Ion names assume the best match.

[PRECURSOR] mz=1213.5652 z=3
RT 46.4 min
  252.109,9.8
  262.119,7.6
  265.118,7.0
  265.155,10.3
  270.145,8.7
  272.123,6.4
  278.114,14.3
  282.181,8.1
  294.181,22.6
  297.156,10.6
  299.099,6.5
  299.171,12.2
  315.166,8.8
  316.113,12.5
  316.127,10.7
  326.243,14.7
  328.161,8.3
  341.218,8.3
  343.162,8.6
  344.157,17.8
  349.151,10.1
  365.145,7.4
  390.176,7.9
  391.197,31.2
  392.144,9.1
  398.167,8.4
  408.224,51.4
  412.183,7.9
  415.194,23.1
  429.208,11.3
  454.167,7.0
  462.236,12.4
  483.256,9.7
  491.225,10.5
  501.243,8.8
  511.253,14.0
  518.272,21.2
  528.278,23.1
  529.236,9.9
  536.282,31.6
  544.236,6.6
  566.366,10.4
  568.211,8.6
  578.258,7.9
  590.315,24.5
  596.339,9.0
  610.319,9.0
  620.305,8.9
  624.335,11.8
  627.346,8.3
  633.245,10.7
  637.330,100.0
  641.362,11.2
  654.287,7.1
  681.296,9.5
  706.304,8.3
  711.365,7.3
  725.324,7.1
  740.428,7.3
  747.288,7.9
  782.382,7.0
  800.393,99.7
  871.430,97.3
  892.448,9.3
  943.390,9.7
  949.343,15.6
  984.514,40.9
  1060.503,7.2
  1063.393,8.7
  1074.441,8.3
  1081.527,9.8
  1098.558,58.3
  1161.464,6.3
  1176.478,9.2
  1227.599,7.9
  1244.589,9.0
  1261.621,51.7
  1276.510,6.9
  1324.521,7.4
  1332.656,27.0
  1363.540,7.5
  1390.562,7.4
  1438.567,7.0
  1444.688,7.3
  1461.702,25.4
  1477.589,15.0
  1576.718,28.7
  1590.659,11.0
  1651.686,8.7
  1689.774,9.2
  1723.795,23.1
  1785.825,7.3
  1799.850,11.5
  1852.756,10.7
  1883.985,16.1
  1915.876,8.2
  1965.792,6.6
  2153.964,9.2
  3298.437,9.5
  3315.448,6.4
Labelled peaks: int(HN) (252.109), int(NF) (262.119), int(YT) (265.118), int(YN) (278.114), y2 (294.181), int(ISN-H2O) (297.156), int(NLA) (299.171), int(ISN) (315.166), int(DEA) (316.113), int(SNN) (316.127), b3 (326.243), int(NNV) (328.161), int(DNL) (343.162), int(TQN) (344.157), int(AYN) (349.151), int(NSY) (365.145), int(QNF) (390.176), y3-NH3 (391.197), int(FDE) (392.144), y3 (408.224), int(SNNV) (415.194), int(ISNN) (429.208), int(HNSD) (454.167), int(AYNL) (462.236), int(TQNF) (491.225), y4-H2O (518.272), y4 (536.282), y5-NH3 (620.305), b6-NH3 (624.335), y5 (637.330), b6 (641.362), b7 (740.428), y6-H2O (782.382), y6 (800.393), y7 (871.430), y8 (984.514), y9-NH3 (1081.527), y9 (1098.558), y10-NH3 (1244.589), y10 (1261.621), y11 (1332.656), y12 (1461.702), y13 (1576.718), y14 (1723.795)
What it could be:
- IVISNNVNSYMHNSDNLFDEAYNLAYTQNFK - firm, 99%
Elemental formula: C161H236N42O53S
Precursor mass error: -1.3 ppm
Intensity explained: 66%
Backbone bonds with an ion: 16 of 30
Order not fixed by the main ion series: I1-I3, S4-N6, N8-L17, F30-K31

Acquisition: The biological source of the sample is Plasmodium falciparum 3D7. Co-immunoprecipitation of HA-tagged PfMed31 from P. falciparum 3D7 parasites; bound proteins analysed by LC-MS/MS on a Q Exactive. Conditions of this sample: strain: 3D7; genotype: PfMed31 HA-tagged; treatment: bait: PfMed31-HA. Proteolytic enzyme: trypsin. Instrument = Q Exactive.